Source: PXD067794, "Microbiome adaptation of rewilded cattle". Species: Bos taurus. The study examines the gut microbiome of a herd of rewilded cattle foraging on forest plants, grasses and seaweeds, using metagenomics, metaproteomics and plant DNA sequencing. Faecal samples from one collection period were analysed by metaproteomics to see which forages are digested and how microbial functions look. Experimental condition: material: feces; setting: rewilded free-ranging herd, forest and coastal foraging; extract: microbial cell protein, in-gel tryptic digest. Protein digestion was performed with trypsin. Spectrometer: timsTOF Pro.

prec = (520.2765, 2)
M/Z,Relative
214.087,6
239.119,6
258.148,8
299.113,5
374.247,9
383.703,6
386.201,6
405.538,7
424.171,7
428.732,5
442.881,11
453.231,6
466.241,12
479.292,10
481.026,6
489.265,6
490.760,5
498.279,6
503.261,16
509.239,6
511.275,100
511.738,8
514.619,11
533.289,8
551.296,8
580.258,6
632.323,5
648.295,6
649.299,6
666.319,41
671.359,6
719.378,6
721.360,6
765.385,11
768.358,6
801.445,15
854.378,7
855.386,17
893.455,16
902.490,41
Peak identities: 489.265 y_4, 801.445 y_7 +VNV, 902.490 y_8 +T, 551.296 b_5, 666.319 b_6 +D, 765.385 b_7 +V, 893.455 b_8 +Q, 258.148 y_2-NH3, 533.289 b_5-H2O, 649.299 b_6-NH3, 511.275 prec-H2O²⁺
Proposed sequence: HTVNVDVQK, 99%
Modified residues: none
Molecular formula: C44H74N14O15
Explained intensity: 54%
From protein: Amino acid transporter heavy chain SLC3A1 (SLC3A1, Q3SZF7)
Observed mass: 1038.538 Da
Termini: one end was not made by the enzyme
Residues whose order the peaks leave open: V3-V5